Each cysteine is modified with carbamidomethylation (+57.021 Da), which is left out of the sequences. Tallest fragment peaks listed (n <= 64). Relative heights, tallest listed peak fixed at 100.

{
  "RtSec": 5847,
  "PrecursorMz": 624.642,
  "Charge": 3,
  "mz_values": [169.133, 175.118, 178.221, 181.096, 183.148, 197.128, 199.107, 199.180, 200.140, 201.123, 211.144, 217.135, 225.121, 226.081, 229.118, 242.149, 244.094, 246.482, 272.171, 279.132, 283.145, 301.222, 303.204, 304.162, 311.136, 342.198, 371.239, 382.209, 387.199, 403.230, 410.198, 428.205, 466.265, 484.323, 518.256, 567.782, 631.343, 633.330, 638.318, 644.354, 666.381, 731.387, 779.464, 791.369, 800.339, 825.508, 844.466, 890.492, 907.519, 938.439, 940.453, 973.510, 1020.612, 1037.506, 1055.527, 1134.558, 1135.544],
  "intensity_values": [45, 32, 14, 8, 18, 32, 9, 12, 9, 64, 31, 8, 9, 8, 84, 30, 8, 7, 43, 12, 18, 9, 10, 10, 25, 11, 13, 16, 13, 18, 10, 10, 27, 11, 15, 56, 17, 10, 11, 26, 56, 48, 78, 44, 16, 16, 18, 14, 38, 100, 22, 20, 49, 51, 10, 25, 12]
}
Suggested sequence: EQAVEGGEVELSCLVPR (0.99)
Calculated monoisotopic mass: 1870.9095 Da
Intensity explained: 18%
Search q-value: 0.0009
Source protein: Cell adhesion molecule 4 (CADM4, Q8NFZ8)
Residues: 133-149
Taxon: Homo sapiens
Observed mass: 1870.904 Da
Stretches of unproven order: E1-E8
Assignments:
m/z 175.118: y1
m/z 272.171: y2
m/z 371.239: y3
m/z 484.323: y4
m/z 644.354: y5
m/z 731.387: y6
m/z 844.466: y7
m/z 973.510: y8
m/z 800.339: b8
m/z 311.136: b3-H2O
m/z 410.198: b4-H2O

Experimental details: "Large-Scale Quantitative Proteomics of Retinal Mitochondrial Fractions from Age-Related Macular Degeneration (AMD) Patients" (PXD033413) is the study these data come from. Source species: Homo sapiens. The sample: material: retinal pigment epithelium, organelle-enriched fraction; clinical group: no AMD (Minnesota Grading System stage 1). Enzyme used for proteolysis: trypsin. The mass spectrometer used for acquisition was Orbitrap Fusion Lumos.